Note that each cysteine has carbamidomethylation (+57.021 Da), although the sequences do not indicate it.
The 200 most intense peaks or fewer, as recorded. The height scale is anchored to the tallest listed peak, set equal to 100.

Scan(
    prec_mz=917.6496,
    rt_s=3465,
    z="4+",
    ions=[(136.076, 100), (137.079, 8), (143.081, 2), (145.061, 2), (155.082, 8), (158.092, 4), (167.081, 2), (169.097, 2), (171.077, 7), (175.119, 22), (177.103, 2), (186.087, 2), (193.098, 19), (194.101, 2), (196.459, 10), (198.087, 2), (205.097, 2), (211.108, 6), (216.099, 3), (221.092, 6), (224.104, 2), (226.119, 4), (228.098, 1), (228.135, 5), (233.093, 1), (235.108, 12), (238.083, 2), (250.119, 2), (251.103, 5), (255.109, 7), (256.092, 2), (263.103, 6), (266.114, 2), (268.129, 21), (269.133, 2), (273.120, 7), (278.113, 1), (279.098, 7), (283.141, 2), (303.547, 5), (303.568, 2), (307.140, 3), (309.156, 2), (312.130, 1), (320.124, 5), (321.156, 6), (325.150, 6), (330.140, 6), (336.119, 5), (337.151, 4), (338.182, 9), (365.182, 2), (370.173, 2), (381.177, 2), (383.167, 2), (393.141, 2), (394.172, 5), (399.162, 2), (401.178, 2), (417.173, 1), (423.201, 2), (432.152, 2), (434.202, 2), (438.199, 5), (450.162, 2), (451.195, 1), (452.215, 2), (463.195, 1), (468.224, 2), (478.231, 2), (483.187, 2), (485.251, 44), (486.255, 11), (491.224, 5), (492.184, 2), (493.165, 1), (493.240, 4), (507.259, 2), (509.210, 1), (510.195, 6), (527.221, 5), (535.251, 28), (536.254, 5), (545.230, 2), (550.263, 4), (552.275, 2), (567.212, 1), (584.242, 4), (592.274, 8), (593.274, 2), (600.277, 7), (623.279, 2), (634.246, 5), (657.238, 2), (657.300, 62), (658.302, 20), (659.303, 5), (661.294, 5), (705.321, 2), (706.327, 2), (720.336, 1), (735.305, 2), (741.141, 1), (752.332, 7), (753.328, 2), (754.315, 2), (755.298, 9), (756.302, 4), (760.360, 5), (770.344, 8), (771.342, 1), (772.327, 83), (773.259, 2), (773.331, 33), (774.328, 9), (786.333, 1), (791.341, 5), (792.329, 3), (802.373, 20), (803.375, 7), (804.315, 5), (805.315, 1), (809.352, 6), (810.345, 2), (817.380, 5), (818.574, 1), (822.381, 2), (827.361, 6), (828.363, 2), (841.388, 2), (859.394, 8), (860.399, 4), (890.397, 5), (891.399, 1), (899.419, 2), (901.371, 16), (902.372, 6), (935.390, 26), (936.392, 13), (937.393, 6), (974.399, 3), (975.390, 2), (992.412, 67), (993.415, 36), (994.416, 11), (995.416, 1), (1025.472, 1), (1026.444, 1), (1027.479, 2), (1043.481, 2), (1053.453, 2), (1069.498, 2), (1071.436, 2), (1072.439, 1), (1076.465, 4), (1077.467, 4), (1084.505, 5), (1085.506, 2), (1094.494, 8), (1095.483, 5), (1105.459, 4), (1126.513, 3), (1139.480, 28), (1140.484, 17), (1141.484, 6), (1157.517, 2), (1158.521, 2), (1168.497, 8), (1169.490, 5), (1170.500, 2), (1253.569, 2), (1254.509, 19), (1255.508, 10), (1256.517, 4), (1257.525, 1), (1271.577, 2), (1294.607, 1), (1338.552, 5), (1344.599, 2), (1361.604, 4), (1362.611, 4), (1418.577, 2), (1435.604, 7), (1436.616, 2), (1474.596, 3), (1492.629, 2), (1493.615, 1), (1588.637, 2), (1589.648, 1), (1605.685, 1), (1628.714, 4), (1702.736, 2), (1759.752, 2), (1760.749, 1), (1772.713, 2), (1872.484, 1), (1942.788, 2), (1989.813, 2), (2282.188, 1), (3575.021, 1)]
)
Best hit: GSQGSQGPAGPP[+15.9949]GP[+15.9949]PGPP[+15.9949]GPP[+15.9949]GPSGGGYDFGYDGDFYR, 35% or GSQGSQGPAGP[+15.9949]PGPP[+15.9949]GPP[+15.9949]GPP[+15.9949]GPSGGGYDFGYDGDFYR, 35% or other, 30%
The site of the modification is ambiguous.
Annotated peaks (top candidate): immonium Y (136.076), immonium Y M+1 (137.079), int. P[+15.9949]G-CO (143.081), b2+ (145.061), int. GP (155.082), y1-NH3+ (158.092), int. PA (169.097), int. P[+15.9949]G (171.077), y1+ (175.119), int. FG-CO (177.103), int. QG (186.087), int. GY-CO (193.098), int. GY-CO M+1 (194.101), int. SQ-H2O (198.087), int. FG (205.097), int. PP[+15.9949] (211.108), int. SQ (216.099), int. GY (221.092), int. GPA (226.119), int. DF-CO (235.108), int. YD-CO (251.103), b3-H2O+ (255.109), b3-NH3+ (256.092), int. DF (263.103), int. GPP[+15.9949] (268.129), int. GPP[+15.9949] M+1 (269.133), b3+ (273.120), int. GGY (278.113), int. YD (279.098), int. QGP (283.141), b4-H2O+ (312.130), int. DFG (320.124), y2-NH3+ (321.156), int. GPP[+15.9949]G (325.150), b4+ (330.140), int. GYD (336.119), y2+ (338.182), int. P[+15.9949]PGP (365.182), int. SQGP (370.173), int. PP[+15.9949]GP[+15.9949] (381.177), int. GGYD (393.141), b5-H2O+ (399.162), int. QGSQ (401.178), b5+ (417.173), int. P[+15.9949]GP[+15.9949]PG (438.199), int. PP[+15.9949]GPS (452.215), y3-NH3+ (468.224), int. PP[+15.9949]GP[+15.9949]P (478.231), int. GYDF (483.187), y3+ (485.251), y3+ M+1 (486.255), int. PAGPP[+15.9949]G (493.240), b6-H2O+ (527.221), int. PP[+15.9949]GP[+15.9949]PG (535.251), int. PP[+15.9949]GP[+15.9949]PG M+1 (536.254), b6+ (545.230), b7-H2O+ (584.242), y4+ (600.277), y5+ (657.300), y5+ M+1 (658.302), y5+ M+2 (659.303), b9-H2O+ (752.332), y6-H2O+ (754.315), y6-NH3+ (755.298), y6-NH3+ M+1 (756.302), b9+ (770.344), b9+ M+1 (771.342), y6+ (772.327), y6+ M+1 (773.331), y6+ M+2 (774.328), b10-H2O+ (809.352), b10-NH3+ (810.345), b10+ (827.361), b10+ M+1 (828.363), y7+ (935.390), y7+ M+1 (936.392), y7+ M+2 (937.393), y8-H2O+ (974.399), y8-NH3+ (975.390), y8+ (992.412), y8+ M+1 (993.415), y8+ M+2 (994.416), y8+ M+3 (995.416), b13+ (1094.494), y21++ (1105.459), y9+ (1139.480), y9+ M+1 (1140.484), y9+ M+2 (1141.484), y10+ (1254.509), y10+ M+1 (1255.508), y10+ M+2 (1256.517), y10+ M+3 (1257.525), b16+ (1361.604), b16+ M+1 (1362.611), y12+ (1474.596), y14+ (1588.637), y14+ M+1 (1589.648), y16+ (1772.713), y18+ (1942.788)

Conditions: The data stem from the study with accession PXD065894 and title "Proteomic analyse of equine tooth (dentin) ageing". Sample origin: Equus caballus. The sample: material: dentin. Peptides were produced with trypsin as the protease. The mass spectrometer was Q Exactive HF.